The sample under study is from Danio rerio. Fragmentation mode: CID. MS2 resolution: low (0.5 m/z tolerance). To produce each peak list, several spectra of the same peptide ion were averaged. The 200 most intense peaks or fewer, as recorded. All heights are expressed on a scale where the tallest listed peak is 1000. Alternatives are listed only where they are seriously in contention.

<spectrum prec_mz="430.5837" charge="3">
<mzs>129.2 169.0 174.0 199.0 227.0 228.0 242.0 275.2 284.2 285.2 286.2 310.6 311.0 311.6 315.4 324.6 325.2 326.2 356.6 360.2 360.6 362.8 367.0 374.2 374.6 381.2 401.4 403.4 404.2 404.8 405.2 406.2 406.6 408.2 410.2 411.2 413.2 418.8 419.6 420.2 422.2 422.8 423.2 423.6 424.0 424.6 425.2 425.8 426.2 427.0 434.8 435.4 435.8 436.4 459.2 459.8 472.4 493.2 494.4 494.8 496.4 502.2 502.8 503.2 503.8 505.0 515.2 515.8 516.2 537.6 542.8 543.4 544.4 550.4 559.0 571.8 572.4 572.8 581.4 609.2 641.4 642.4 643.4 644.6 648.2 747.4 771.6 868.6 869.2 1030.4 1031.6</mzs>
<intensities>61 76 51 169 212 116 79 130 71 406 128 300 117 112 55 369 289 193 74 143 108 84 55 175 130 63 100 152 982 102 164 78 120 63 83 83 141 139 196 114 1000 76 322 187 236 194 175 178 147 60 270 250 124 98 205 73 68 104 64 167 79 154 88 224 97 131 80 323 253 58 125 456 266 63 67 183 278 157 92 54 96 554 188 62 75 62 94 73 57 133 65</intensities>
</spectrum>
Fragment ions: {"422.2": "b3", "404.2": "b3-H2O", "642.4": "y6", "543.4": "y5", "285.2": "b2", "324.6": "b5++", "515.8": "b9++", "434.8": "y8++", "503.2": "y9++", "459.2": "b8++", "643.4": "y6 M+1", "571.8": "y10++", "374.2": "b6++", "1030.4": "b9", "771.6": "y7", "648.2": "b5", "868.6": "y8", "1031.6": "b9 M+1", "747.4": "b6", "129.2": "y1-H2O"}
Peptide: FHHPEVLGLLK (99%)
Elemental formula: C62H96N16O14 | Calculated mass: 1288.7292 Da | Share of listed intensity explained: 39% | Backbone bonds with an ion: 8 of 10 | Protein: 5'-deoxynucleotidase HDDC2 (hddc2, Q1LUI2) | Species: Danio rerio